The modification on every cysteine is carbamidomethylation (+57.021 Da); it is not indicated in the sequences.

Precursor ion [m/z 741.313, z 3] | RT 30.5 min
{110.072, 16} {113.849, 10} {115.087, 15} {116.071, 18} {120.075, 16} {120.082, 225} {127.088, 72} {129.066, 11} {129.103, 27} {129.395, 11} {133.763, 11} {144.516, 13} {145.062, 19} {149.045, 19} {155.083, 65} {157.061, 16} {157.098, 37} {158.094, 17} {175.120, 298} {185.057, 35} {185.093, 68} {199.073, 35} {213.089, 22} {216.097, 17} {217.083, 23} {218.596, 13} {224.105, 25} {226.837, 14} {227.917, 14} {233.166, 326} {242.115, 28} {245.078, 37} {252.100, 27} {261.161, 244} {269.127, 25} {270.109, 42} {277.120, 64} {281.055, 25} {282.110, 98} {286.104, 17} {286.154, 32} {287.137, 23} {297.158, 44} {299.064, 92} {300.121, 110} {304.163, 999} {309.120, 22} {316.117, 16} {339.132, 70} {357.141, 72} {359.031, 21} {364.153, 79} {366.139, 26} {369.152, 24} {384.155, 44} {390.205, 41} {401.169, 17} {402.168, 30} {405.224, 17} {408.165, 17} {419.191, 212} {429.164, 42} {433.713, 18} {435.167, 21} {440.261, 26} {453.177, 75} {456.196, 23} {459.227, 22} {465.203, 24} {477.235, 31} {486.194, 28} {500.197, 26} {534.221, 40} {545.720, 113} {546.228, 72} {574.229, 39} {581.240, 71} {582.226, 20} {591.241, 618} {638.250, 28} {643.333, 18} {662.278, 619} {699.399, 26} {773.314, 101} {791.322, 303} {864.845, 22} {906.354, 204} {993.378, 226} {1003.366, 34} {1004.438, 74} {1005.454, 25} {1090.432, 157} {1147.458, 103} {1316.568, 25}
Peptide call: IFESPDGGGSGAGPSDEAGDDER [99%]
Mods: none | Molecular formula: C89H132N26O41 | Theoretical neutral mass: 2220.9043 Da | Share of listed intensity explained: 83% | Taxon: Homo sapiens | Observed mass: 2220.917 Da | Residues whose order the peaks leave open: I1-F2, P5-G11
Assigned peaks: 175.12 -> y1 | 304.16 -> y2 | 419.19 -> y3 | 534.22 -> y4 | 591.24 -> y5 | 662.28 -> y6 | 791.32 -> y7 | 906.35 -> y8 | 993.38 -> y9 | 1090.43 -> y10 | 545.72 -> y10(2+) | 1147.46 -> y11 | 574.23 -> y11(2+) | 261.16 -> b2 | 390.21 -> b3 | 477.24 -> b4 | 1004.44 -> b11 | 158.09 -> y1-NH3 | 286.15 -> y2-H2O | 287.14 -> y2-NH3 | 402.17 -> y3-NH3 | 773.31 -> y7-H2O | 864.85 -> y19-NH3(2+) | 459.23 -> b4-H2O | 233.17 -> a2 | 127.09 -> int GP-CO | 129.07 -> int GA | 145.06 -> int GS | 155.08 -> int GP | 157.10 -> int SP-CO | 185.09 -> int SP | 199.07 -> int ES-H2O | 213.09 -> int PD | 216.10 -> int SGA | 217.08 -> int ES | 224.11 -> int GPS-H2O | 242.12 -> int GPS | 245.08 -> int DE | 270.11 -> int PDG | 277.12 -> int FE | 282.11 -> int SPD-H2O | 300.12 -> int SPD | 316.12 -> int DEA | 357.14 -> int SPDG | 364.15 -> int FES | 384.16 -> int PDGGG | 429.16 -> int ESPD | 120.08 -> imm(F)

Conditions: Source organism: Homo sapiens. Ion dissociation was performed by HCD.